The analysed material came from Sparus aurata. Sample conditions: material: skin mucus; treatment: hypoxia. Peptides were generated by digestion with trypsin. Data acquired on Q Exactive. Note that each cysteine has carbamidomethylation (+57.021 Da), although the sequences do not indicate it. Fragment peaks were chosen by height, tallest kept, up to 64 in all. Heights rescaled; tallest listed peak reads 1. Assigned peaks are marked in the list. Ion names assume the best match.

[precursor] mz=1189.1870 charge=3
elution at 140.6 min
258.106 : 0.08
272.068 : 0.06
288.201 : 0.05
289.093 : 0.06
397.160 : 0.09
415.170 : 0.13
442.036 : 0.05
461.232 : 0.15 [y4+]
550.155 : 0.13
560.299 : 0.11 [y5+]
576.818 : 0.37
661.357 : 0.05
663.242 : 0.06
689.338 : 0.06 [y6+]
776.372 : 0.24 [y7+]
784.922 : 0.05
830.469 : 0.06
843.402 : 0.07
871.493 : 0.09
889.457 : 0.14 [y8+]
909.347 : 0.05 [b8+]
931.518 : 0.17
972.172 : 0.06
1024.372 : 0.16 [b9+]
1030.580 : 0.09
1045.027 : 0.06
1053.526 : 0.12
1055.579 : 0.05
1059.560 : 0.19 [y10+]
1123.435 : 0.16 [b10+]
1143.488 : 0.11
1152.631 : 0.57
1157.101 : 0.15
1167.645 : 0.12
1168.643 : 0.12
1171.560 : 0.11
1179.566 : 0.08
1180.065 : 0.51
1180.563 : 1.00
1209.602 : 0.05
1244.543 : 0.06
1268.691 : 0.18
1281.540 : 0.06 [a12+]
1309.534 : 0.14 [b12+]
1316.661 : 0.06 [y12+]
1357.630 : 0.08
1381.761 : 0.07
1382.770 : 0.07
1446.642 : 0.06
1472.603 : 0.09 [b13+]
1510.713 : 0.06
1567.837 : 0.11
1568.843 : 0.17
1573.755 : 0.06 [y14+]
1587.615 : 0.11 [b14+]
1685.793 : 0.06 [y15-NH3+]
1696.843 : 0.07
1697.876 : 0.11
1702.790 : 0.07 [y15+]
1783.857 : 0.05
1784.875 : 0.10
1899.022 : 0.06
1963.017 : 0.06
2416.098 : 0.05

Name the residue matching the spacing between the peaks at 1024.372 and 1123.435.
gap=99.063; residue=valine (V); residue mass=99.068

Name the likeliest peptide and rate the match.
YGDGNRDMDVSVYDFEEEQQEGLLSEVNAEK (0.99)

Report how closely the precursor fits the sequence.
Referenced to the computed m/z of 1189.1898, the error is -2.3 ppm.